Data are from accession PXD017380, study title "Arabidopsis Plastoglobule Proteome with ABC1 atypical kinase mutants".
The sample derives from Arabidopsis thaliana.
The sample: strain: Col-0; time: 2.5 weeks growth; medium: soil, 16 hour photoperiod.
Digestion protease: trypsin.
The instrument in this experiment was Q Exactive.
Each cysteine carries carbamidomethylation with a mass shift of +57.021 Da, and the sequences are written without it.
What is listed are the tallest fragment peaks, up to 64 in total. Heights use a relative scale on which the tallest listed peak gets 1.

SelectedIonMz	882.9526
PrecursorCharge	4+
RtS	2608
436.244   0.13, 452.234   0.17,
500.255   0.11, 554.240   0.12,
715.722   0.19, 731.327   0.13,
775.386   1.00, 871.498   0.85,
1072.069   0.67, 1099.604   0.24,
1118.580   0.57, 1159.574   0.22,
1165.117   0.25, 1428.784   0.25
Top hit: ELVDDLAM(+15.99)QAVANPQVQYVSIEDIPEEIKQK (0.60)
Measured neutral mass: 3527.781 Da
Assignments:
436.244	y7++
554.240	b5-H2O
871.498	y7
1072.069	y18++
1099.604	y9
1428.784	y12